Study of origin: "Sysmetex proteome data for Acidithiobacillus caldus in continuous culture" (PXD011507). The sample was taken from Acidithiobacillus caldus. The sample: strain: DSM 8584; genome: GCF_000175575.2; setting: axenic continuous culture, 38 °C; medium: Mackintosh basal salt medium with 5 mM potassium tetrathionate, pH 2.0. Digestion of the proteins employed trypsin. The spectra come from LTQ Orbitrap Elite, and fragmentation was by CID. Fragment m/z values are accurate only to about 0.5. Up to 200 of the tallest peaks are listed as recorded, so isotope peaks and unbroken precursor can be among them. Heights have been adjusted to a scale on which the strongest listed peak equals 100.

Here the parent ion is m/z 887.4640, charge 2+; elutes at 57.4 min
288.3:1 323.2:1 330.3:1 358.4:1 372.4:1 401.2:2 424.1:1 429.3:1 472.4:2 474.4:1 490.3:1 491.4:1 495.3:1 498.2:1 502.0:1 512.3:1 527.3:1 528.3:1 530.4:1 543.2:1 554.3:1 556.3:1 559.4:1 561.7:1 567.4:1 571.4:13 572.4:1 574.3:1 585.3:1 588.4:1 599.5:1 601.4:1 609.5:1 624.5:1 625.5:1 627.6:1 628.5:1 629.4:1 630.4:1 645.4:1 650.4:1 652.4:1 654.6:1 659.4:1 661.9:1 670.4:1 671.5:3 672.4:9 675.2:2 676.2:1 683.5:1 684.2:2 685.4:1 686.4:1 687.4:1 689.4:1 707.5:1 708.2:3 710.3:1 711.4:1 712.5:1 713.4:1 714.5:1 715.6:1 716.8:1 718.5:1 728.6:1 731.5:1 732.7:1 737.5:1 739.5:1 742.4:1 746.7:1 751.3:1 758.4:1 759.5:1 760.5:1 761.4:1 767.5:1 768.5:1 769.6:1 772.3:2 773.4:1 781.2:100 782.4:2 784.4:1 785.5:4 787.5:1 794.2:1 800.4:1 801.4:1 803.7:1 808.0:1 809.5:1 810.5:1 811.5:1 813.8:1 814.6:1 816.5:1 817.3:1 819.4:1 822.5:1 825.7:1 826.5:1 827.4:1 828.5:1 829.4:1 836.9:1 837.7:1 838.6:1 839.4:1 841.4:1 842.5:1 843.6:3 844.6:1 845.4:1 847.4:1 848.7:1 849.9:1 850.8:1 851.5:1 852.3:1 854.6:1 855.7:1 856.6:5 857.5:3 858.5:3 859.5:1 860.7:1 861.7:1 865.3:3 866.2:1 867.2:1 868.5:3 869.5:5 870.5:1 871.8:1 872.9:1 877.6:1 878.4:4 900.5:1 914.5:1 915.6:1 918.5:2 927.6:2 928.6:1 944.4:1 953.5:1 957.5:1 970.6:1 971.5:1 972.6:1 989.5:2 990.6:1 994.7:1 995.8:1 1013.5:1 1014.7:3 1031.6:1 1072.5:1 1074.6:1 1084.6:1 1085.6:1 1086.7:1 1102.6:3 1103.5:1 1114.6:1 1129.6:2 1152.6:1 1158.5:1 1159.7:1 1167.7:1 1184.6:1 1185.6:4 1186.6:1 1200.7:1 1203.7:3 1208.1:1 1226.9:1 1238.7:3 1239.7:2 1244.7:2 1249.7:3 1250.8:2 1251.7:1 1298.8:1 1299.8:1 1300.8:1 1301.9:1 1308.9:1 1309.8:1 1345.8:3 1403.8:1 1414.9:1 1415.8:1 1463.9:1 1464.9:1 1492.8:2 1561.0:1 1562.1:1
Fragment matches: [(571.4, "y5"), (572.4, "y5 M+1"), (672.4, "y6"), (785.5, "y7"), (856.6, "y8"), (857.5, "y8 M+1"), (927.6, "y9"), (928.6, "y9 M+1"), (1014.7, "y10"), (1102.6, "b11"), (1103.5, "b11 M+1"), (1185.6, "b12-H2O"), (1186.6, "b12-H2O M+1"), (1203.7, "b12"), (1244.7, "y12"), (1345.8, "y13")]
Peptide: APLFTDDSAALTPGELR (confidence 0.90)
Calculated mass: 1772.8945 Da
Mass error: +10.7 ppm
Bond coverage: 8 of 16
Protein's organism: Acidithiobacillus caldus
Neutral mass: 1772.913 Da
Residues whose order the peaks leave open: A1-F4, P13-R17